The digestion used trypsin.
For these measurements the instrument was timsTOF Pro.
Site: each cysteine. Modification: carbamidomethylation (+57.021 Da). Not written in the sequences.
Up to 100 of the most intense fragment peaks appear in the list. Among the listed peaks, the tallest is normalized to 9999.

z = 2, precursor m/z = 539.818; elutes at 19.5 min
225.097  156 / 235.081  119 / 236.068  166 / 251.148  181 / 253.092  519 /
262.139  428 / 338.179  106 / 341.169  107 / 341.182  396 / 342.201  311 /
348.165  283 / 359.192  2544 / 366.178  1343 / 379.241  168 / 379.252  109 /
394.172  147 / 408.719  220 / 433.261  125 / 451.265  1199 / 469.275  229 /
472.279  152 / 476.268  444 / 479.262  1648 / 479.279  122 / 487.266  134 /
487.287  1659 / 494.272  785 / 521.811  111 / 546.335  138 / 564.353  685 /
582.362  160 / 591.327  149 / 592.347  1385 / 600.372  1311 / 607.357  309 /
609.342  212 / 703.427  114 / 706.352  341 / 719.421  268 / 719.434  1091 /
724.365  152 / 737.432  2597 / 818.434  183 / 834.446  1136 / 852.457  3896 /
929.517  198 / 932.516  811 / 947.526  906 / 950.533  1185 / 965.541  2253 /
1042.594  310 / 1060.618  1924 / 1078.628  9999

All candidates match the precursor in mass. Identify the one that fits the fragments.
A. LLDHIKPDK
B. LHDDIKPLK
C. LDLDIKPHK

A, i.e. LLDHIKPDK. In terms of matched b and y ions, the counts are 11 for A, 4 for B and 4 for C.

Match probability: 99%
Identified fragments: 262.139 [y2 +DK]; 359.192 [y3 +P]; 487.287 [y4 +K]; 600.372 [y5 +I]; 737.432 [y6 +H]; 852.457 [y7 +D]; 965.541 [y8 +L]; 342.201 [b3 +LLD]; 479.262 [b4 +H]; 592.347 [b5 +I]; 932.516 [b8 +KPD]; 341.182 [y3-H2O]; 469.275 [y4-H2O]; 582.362 [y5-H2O]; 719.421 [y6-H2O]; 834.446 [y7-H2O]; 947.526 [y8-H2O]; 451.265 [a4]; 564.353 [a5]; 1078.628 [precursor]; 225.097 [int. DH-CO]; 251.148 [int. HI]; 253.092 [int. DH]; 366.178 [int. LDH]; 494.272 [int. DHIK]